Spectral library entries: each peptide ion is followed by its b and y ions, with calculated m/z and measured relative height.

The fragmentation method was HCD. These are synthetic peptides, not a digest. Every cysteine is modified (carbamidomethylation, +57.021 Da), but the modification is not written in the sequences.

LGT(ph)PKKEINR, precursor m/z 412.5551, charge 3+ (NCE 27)
<pre>
{171.113, 9} b2
{175.119, 6} y1
{289.162, 10} y2
{330.195, 8} y5^2
{352.127, 12} b3
{353.188, 2} b6^2
{394.243, 4} y6^2
{402.246, 19} y3
{417.710, 3} b7^2
{442.769, 94} y7^2
{531.289, 23} y4
{533.276, 6} y8^2
{561.787, 100} y9^2
{659.383, 24} y5
{705.370, 2} b6
{787.478, 3} y6
{884.531, 2} y7
</pre>

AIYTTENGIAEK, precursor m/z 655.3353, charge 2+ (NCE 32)
<pre>
{147.113, 15} y1
{185.128, 59} b2
{276.155, 14} y2
{347.193, 52} y3
{348.192, 16} b3
{431.219, 7} y8^2
{449.239, 5} b4
{460.277, 10} y4
{481.743, 1} y9^2
{517.298, 28} y5
{563.275, 4} y10^2
{631.341, 44} y6
{760.384, 43} y7
{850.394, 3} b8
{861.431, 100} y8
{962.479, 96} y9
{963.478, 33} b9
{1125.542, 76} y10
</pre>

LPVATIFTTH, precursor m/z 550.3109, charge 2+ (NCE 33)
<pre>
{156.077, 100} y1
{211.144, 22} b2
{257.124, 14} y2
{310.213, 6} b3
{358.172, 13} y3
{381.250, 2} b4
{482.297, 3} b5
{493.769, 25} y9^2
{505.241, 17} y4
{618.325, 9} y5
{719.372, 20} y6
{790.409, 40} y7
{889.478, 22} y8
{986.531, 6} y9
</pre>

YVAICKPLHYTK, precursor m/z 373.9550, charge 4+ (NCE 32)
<pre>
{147.113, 20} y1
{248.160, 25} y2
{263.139, 15} b2
{274.645, 6} y4^2
{331.187, 1} y5^2
{334.176, 8} b3
{349.520, 7} y8^3
{379.713, 12} y6^2
{387.215, 7} y9^3
{410.894, 5} y10^3
{411.224, 30} y3
{443.761, 8} y7^2
{523.776, 48} y8^2
{548.283, 26} y4
{580.318, 12} y9^2
{615.837, 17} y10^2
{661.367, 9} y5
{758.420, 100} y6
{886.515, 15} y7
{1046.545, 10} y8
</pre>

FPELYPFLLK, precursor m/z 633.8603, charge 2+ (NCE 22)
<pre>
{147.113, 5} y1
{245.128, 18} b2
{260.197, 4} y2
{373.281, 1} y3
{374.171, 12} b3
{487.255, 11} b4
{511.800, 2} y8^2
{560.326, 100} y9^2
{617.402, 20} y5
{650.318, 8} b5
{780.465, 21} y6
{893.549, 11} y7
{1007.524, 3} b8
{1022.592, 21} y8
{1119.645, 3} y9
{1120.608, 5} b9
</pre>

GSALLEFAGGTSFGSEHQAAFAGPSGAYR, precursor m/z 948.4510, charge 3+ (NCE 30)
<pre>
{145.061, 2} b2
{175.119, 15} y1
{216.098, 29} b3
{329.182, 49} b4
{338.182, 3} y2
{409.219, 2} y3
{442.266, 16} b5
{466.241, 9} y4
{571.309, 7} b6
{650.326, 25} y6
{666.826, 14} y13^2
{707.347, 74} y7
{774.863, 3} y15^2
{778.384, 61} y8
{789.414, 3} b8
{803.374, 17} y16^2
{876.908, 19} y17^2
{920.424, 25} y18^2
{925.453, 49} y9
{970.948, 17} y19^2
{996.490, 48} y10
{999.459, 23} y20^2
{1027.969, 100} y21^2
{1063.488, 73} y22^2
{1067.527, 60} y11
{1137.022, 70} y23^2
{1195.585, 46} y12
{1201.543, 55} y24^2
{1258.085, 30} y25^2
{1332.644, 32} y13
{1461.687, 8} y14
{1548.719, 3} y15
{1605.740, 10} y16
</pre>

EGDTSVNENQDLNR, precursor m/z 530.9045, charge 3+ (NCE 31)
<pre>
{175.119, 34} y1
{187.071, 5} b2
{289.162, 49} y2
{302.098, 6} b3
{323.169, 4} y5^2
{402.246, 85} y3
{490.178, 5} b5
{517.273, 100} y4
{589.246, 8} b6
{645.331, 57} y5
{703.289, 4} b7
{759.374, 38} y6
{888.417, 13} y7
{1002.460, 8} y8
</pre>

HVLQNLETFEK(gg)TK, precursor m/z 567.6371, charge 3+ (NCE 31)
<pre>
{147.113, 7} y1
{237.135, 15} b2
{239.642, 6} b4^2
{248.160, 8} y2
{296.664, 12} b5^2
{350.219, 16} b3
{353.206, 10} b6^2
{383.708, 5} y5^2
{417.727, 3} b7^2
{434.232, 7} y6^2
{468.251, 5} b8^2
{478.277, 30} b4
{490.298, 24} y3
{592.320, 100} b5
{619.341, 34} y4
{705.404, 28} b6
{766.409, 32} y5
{834.447, 16} b7
{867.457, 64} y6
{935.495, 4} b8
{996.500, 31} y7
{1109.584, 2} y8
</pre>